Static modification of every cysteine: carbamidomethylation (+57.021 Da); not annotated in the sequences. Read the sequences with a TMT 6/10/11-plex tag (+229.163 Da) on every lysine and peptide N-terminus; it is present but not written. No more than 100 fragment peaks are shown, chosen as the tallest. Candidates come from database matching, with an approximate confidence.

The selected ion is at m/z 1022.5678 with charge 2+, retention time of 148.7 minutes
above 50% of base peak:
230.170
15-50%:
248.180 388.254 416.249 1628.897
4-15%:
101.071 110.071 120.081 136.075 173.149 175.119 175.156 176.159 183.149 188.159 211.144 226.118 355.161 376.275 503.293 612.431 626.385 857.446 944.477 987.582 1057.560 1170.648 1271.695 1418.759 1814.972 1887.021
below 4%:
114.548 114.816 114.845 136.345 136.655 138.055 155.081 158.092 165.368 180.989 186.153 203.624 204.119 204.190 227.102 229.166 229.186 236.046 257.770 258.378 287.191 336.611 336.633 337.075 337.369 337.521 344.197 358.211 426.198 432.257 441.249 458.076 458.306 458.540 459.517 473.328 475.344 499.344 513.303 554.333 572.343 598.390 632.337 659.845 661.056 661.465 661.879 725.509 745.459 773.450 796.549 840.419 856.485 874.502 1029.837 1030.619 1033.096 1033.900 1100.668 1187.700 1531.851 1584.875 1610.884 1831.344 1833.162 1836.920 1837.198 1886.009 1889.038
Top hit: WPIFTLLSPQEAGSIR
Posterior probability: 90%
Modified residues: only the fixed ones | Elemental formula: C93[13C]4H151N22[15N]O25 | Monoisotopic mass: 2043.1356 Da | Share of listed intensity explained: 64% | Backbone bonds with an ion: 12 of 15 | Protein: RCC1 and BTB domain-containing protein 1 (Rcbtb1, Q6NXM2) | Observed mass: 2043.121 Da | Residues whose order the peaks leave open: P9-Q10, G13-I15
Identified fragments:
175.119 y1
432.257 y4
503.293 y5
632.337 y6
857.446 y8
944.477 y9
1057.560 y10
1170.648 y11
1271.695 y12
1418.759 y13
1531.851 y14
1628.897 y15
416.249 b1
513.303 b2
626.385 b3
773.450 b4
874.502 b5
987.582 b6
1100.668 b7
1187.700 b8
158.092 y1-NH3
358.211 y3-NH3
840.419 y8-NH3
1610.884 y15-H2O
856.485 b5-H2O
388.254 a1
598.390 a3
745.459 a4
183.149 int(PI-CO)
211.144 int(PI)
226.118 int(PQ)
355.161 int(PQE)
426.198 int(PQEA)
572.343 int(PIFTL)
101.071 immonium Q
120.081 immonium F
230.170 cleaved tag

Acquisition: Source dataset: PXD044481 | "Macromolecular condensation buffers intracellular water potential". Sample species: Mus musculus. Conditions of this sample: material: primary lung fibroblasts; tmt channels: control, hypoosmotic, hyperosmotic, low temperature, high temperature (duplicates) mixed in one run. Digested with trypsin. The spectra come from Q Exactive, and fragmentation was by HCD.